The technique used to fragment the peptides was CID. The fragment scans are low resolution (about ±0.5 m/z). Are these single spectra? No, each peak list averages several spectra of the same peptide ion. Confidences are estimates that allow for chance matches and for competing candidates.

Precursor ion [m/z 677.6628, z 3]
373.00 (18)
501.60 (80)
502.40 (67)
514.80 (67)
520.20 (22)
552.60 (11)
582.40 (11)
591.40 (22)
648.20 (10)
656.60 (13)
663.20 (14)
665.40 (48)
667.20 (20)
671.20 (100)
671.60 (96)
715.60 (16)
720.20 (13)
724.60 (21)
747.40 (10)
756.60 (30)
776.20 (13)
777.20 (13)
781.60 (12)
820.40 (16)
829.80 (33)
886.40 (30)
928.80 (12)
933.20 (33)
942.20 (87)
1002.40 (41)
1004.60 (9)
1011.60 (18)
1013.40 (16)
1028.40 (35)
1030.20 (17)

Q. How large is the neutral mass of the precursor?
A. 2029.967 Da, which is the difference m/z − 1.00728 multiplied by 3.

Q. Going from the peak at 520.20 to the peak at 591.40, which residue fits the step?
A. Difference 71.20, in line with alanine (A) (residue mass 71.04).

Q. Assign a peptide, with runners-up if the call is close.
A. Q[Gln->pyro-Glu]MNIIDDDTPEGQAFLLK [very high, 99%]

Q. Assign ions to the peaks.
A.
373.00 y3+
501.60 y9++
520.20 y4+
552.60 y10++
591.40 y5+
656.60 b12++
667.20 y12++
671.60 precursor-H2O+++
724.60 y13++
747.40 b14-H2O++
756.60 b14++
776.20 y7+
781.60 y14++
829.80 b15++
1002.40 y9+

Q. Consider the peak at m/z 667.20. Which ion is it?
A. That's y12++ at m/z 667.20, in other words the last 12 residues (DDTPEGQAFLLK), charge 2+.

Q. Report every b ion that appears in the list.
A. b12, b14 and b15.

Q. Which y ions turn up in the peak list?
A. y3, y4, y5, y7, y9, y10, y12, y13 and y14.